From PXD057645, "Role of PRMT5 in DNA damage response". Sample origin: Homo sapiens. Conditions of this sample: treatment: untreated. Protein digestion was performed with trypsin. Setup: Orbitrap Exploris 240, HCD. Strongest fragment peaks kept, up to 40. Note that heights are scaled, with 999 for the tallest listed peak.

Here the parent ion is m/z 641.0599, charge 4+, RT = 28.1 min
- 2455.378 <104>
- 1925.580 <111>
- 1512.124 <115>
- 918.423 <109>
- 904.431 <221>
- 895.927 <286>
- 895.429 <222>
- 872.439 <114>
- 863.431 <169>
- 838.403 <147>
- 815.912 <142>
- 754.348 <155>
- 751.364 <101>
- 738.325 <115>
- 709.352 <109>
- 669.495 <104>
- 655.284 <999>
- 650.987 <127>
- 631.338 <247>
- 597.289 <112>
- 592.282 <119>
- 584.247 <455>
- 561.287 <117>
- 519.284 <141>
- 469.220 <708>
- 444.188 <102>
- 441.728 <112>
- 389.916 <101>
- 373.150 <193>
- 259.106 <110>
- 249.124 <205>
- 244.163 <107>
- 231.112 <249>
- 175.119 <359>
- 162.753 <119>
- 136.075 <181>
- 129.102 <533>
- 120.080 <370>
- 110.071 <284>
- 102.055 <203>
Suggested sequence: EFNAEVHRKHIM(ox)GQNVADYMR 90%
PTMs: oxidation on M12
Mass error: +1.6 ppm
Cleavages seen: 5 of 20
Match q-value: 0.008
Protein: Large ribosomal subunit protein uL18 (RPL5, P46777)
Position in protein: 189-209
Organism: Homo sapiens
Precursor neutral mass: 2560.210 Da
Assigned peaks:
- 2455.378 <104> (none)
- 1925.580 <111> (none)
- 1512.124 <115> (none)
- 918.423 <109> (none)
- 904.431 <221> (b15++)
- 895.927 <286> (b15-H2O++ M+1)
- 895.429 <222> (b15-H2O++)
- 872.439 <114> (none)
- 863.431 <169> (none)
- 838.403 <147> (b14-H2O++)
- 815.912 <142> (none)
- 754.348 <155> (y6)
- 751.364 <101> (none)
- 738.325 <115> (none)
- 709.352 <109> (none)
- 669.495 <104> (none)
- 655.284 <999> (y5)
- 650.987 <127> (none)
- 631.338 <247> (none)
- 597.289 <112> (none)
- 592.282 <119> (none)
- 584.247 <455> (y4)
- 561.287 <117> (none)
- 519.284 <141> (none)
- 469.220 <708> (y3)
- 444.188 <102> (b4-H2O)
- 441.728 <112> (none)
- 389.916 <101> (none)
- 373.150 <193> (b3-H2O)
- 259.106 <110> (b2-H2O)
- 249.124 <205> (a2)
- 244.163 <107> (none)
- 231.112 <249> (none)
- 175.119 <359> (y1)
- 162.753 <119> (none)
- 136.075 <181> (Imm-Y)
- 129.102 <533> (none)
- 120.080 <370> (Imm-F)
- 110.071 <284> (Imm-H)
- 102.055 <203> (a1)